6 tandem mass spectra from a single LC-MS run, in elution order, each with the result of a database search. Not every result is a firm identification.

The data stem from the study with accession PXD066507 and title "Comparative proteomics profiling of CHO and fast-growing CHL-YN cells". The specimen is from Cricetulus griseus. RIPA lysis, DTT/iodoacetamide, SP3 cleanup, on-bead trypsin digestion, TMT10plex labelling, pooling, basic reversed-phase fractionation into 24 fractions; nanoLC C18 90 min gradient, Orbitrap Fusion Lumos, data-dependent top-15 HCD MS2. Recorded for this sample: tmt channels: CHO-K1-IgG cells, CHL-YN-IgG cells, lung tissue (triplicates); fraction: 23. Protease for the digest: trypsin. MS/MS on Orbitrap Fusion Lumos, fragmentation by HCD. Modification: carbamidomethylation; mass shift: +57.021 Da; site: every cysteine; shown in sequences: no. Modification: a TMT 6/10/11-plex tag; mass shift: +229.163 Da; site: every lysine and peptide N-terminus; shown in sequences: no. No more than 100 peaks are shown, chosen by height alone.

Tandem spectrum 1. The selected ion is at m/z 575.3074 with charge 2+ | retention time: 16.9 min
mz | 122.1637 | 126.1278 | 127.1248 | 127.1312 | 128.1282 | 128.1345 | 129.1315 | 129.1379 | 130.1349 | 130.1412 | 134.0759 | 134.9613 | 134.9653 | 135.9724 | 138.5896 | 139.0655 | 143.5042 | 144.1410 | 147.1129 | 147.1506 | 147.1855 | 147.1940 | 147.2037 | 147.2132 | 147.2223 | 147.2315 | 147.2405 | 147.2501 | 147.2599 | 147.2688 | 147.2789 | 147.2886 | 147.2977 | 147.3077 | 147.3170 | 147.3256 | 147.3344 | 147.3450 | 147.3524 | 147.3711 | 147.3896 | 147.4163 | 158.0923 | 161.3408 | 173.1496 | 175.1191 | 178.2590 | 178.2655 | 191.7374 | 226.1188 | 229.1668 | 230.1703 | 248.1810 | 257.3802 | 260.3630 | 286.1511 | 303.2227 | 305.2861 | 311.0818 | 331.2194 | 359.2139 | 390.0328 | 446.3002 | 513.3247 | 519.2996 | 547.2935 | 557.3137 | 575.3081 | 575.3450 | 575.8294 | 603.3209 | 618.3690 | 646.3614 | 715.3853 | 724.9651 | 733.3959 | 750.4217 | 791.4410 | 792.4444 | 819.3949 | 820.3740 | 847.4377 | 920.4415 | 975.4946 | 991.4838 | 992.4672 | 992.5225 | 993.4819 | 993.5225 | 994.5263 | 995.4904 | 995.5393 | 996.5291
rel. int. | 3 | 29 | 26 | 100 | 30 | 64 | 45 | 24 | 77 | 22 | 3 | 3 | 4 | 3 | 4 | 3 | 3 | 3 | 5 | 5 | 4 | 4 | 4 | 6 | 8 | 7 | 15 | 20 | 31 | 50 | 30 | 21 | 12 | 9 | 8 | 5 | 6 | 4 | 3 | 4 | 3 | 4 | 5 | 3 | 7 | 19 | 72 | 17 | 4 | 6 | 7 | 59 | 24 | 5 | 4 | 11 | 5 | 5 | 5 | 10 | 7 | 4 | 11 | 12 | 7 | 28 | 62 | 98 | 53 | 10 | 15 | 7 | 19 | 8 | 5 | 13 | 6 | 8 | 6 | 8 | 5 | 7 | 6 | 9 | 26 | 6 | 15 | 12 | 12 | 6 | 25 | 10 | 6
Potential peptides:
* TSEVSNQR	fair, 75%
Peak assignments: 126.13 tag reporter, 127.12 tag reporter, 127.13 tag reporter, 128.13 tag reporter, 128.13 tag reporter, 129.13 tag reporter, 129.14 tag reporter, 130.13 tag reporter, 130.14 tag reporter, 158.09 y1-NH3+, 175.12 y1+, 230.17 whole tag, 286.15 y2-NH3+, 303.22 a1+, 331.22 b1+, 519.30 a3+, 547.29 b3+, 575.31 precursor++, 603.32 y5+, 618.37 a4+, 646.36 b4+, 715.39 b5-H2O+, 733.40 b5+, 819.39 y7+, 847.44 b6+, 975.49 b7+

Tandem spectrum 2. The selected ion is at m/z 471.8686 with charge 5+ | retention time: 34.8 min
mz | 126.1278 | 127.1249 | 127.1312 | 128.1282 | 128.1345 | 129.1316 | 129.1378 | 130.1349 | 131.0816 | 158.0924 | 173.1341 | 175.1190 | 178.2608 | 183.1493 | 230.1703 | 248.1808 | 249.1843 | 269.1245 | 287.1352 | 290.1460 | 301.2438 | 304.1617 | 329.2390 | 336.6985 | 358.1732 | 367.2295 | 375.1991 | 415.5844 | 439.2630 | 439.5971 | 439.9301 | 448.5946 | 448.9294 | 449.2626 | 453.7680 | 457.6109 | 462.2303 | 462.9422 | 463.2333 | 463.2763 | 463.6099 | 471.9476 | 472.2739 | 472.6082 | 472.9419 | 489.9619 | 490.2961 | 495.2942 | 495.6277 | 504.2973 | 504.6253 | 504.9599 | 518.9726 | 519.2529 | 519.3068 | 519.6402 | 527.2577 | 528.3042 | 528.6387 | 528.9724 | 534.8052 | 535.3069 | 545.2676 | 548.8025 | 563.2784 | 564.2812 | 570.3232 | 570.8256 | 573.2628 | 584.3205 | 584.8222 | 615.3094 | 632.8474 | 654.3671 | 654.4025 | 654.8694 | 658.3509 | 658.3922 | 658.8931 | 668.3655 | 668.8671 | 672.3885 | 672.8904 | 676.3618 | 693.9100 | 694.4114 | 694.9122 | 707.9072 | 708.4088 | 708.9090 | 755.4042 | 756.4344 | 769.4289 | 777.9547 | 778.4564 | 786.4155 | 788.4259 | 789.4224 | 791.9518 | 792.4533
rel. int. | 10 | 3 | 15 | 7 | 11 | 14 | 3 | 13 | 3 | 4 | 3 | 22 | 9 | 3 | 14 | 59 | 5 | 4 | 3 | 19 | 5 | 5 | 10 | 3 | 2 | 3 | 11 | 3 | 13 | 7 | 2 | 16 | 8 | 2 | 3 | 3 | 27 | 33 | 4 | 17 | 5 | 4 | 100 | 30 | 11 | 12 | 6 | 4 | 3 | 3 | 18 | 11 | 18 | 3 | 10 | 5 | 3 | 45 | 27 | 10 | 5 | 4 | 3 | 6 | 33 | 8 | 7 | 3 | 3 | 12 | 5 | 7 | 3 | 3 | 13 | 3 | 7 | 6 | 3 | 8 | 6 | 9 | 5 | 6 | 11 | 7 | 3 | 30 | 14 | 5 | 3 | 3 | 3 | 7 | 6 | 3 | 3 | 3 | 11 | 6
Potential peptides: not identified

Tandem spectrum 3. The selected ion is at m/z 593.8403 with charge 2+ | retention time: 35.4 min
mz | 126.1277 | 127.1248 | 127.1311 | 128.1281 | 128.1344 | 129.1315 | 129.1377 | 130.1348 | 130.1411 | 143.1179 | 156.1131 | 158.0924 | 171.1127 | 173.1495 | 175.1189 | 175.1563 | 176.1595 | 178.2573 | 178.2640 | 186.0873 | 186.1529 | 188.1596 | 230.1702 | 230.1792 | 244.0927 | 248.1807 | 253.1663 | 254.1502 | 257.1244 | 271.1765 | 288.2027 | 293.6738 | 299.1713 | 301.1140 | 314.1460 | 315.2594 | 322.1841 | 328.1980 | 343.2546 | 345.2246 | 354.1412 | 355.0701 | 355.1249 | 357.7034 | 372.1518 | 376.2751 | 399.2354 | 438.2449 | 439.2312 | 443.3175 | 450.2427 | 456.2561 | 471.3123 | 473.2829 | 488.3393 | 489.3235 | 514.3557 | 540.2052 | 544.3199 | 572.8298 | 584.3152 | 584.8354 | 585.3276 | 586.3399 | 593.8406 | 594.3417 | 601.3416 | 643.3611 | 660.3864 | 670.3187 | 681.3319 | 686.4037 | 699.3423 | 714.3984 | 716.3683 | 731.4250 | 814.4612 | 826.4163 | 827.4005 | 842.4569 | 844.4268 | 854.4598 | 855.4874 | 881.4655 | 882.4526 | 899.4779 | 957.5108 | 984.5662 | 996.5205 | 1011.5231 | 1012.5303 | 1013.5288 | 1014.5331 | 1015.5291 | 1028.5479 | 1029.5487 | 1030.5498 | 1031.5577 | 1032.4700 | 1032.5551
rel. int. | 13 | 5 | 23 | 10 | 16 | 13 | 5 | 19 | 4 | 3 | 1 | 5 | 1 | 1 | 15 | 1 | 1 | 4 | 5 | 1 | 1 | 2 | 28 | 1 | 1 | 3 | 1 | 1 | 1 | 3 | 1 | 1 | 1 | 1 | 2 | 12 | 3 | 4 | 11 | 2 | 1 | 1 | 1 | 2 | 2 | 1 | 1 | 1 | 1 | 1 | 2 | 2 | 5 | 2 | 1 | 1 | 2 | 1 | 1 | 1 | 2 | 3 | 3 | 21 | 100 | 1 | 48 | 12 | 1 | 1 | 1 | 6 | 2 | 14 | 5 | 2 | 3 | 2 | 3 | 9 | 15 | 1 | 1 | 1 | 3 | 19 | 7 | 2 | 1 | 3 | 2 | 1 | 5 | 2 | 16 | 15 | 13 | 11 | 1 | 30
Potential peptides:
* LDGAGQQIR	tentative, 60%
Peak assignments: 126.13 tag reporter, 127.12 tag reporter, 127.13 tag reporter, 128.13 tag reporter, 128.13 tag reporter, 129.13 tag reporter, 129.14 tag reporter, 130.13 tag reporter, 130.14 tag reporter, 158.09 y1-NH3+, 175.12 y1+, 186.09 internal GQ, 230.17 whole tag, 244.09 internal DGA, 257.12 internal QQ, 271.18 y2-NH3+, 288.20 y2+, 301.11 internal DGAG, 314.15 internal GQQ, 315.26 a1+, 343.25 b1+, 399.24 y3-NH3+, 544.32 y4+, 584.32 y5-NH3+, 584.84 precursor-H2O++, 585.33 precursor-NH3++, 586.34 b4+, 593.84 precursor++, 594.34 precursor++ M+1, 601.34 y5+, 643.36 b5+, 826.42 y8-H2O+, 827.40 y8-NH3+, 844.43 y8+, 881.47 b7-H2O+, 882.45 b7-NH3+, 899.48 b7+

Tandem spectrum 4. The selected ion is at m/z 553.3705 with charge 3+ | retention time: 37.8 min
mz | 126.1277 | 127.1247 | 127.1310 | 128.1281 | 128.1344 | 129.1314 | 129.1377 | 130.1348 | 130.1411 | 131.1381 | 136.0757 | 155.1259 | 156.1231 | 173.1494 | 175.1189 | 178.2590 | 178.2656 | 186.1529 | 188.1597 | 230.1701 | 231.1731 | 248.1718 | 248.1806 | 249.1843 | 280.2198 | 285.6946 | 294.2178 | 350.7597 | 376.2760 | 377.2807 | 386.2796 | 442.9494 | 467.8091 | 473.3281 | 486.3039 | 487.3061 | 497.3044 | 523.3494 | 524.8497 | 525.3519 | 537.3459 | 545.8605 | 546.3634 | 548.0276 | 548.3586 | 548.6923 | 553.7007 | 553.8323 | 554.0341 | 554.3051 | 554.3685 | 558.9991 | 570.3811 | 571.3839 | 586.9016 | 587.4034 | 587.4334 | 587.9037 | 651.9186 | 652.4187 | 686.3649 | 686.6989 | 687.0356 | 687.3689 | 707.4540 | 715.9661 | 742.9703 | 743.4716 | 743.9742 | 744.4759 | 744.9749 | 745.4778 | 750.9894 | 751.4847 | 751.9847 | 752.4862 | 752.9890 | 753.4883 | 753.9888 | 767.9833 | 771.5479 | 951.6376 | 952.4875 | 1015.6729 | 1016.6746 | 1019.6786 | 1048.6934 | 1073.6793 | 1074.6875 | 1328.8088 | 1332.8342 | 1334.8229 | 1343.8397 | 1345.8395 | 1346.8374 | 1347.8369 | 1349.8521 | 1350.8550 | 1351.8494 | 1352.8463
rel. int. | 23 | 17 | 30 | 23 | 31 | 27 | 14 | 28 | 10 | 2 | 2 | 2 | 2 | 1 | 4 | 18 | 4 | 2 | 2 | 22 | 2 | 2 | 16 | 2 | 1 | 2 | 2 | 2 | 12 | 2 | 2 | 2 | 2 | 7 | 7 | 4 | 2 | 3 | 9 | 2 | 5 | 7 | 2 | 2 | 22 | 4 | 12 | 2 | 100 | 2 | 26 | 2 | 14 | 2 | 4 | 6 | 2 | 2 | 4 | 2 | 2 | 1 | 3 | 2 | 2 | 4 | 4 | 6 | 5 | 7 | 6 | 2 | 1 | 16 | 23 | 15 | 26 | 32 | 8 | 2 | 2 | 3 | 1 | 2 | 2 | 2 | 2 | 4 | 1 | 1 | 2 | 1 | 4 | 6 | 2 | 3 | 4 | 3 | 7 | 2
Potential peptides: unidentified

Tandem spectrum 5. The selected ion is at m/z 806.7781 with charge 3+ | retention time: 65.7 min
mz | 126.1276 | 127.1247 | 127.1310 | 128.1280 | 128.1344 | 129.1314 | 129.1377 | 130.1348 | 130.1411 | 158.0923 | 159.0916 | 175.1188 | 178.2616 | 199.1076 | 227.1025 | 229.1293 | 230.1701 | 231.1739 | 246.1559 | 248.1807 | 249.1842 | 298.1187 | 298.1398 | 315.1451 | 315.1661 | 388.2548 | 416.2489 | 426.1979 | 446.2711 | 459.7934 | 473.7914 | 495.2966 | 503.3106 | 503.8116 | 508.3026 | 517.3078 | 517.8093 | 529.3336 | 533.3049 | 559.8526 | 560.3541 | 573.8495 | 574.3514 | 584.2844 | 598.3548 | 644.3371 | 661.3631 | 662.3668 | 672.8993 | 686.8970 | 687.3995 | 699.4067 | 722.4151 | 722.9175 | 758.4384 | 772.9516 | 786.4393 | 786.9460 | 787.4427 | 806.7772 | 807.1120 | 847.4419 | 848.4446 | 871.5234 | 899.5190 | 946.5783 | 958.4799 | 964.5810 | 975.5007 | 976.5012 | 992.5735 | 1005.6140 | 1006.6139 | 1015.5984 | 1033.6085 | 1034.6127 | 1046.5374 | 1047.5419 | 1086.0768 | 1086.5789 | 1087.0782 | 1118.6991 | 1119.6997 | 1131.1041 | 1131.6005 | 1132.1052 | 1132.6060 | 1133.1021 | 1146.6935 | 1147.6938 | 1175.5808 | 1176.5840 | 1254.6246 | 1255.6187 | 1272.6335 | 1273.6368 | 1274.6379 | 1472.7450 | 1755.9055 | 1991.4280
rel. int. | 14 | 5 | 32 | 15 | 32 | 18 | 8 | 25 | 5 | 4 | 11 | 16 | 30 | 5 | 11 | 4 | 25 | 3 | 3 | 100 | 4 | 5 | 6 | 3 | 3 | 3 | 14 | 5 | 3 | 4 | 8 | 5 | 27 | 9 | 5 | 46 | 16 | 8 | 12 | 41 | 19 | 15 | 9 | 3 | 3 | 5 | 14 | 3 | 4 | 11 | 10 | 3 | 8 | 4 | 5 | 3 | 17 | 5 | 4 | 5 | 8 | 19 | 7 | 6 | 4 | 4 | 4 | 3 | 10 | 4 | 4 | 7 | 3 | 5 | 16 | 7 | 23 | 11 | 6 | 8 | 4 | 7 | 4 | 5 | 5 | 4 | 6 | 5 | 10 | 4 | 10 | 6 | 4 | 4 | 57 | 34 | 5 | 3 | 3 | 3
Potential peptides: unknown

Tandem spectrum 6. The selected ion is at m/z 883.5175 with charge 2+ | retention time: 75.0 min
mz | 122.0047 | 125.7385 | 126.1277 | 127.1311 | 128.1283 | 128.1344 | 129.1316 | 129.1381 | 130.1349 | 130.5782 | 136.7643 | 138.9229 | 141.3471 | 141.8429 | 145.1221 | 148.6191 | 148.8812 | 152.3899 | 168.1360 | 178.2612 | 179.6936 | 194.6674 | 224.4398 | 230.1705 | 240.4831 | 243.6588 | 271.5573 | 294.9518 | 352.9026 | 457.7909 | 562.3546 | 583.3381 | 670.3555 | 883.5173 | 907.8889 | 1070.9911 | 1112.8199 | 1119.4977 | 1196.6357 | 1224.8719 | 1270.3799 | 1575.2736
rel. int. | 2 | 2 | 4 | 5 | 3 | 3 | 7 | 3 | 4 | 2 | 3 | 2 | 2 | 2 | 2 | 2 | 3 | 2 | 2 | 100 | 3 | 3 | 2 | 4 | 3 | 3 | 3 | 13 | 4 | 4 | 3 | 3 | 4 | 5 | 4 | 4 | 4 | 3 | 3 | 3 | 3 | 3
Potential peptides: no confident match